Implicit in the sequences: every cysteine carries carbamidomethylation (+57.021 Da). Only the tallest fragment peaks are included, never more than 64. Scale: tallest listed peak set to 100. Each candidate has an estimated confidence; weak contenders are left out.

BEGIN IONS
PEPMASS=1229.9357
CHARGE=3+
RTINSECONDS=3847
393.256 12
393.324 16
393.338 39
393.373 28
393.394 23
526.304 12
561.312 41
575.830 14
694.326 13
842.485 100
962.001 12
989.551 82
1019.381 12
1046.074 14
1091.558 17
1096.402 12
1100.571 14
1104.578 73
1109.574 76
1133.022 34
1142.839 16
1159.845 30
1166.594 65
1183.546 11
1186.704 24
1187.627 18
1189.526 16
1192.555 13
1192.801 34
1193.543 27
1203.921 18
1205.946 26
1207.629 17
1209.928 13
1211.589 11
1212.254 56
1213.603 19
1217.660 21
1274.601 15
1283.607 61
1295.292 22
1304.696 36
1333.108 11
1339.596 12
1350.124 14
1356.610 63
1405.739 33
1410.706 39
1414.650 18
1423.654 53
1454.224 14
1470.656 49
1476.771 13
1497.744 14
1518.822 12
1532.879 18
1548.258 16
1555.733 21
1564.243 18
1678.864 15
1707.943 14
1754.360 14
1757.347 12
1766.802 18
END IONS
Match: unknown

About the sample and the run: Proteins were subjected to digestion with trypsin. MS instrument: LTQ Orbitrap | fragmentation: CID.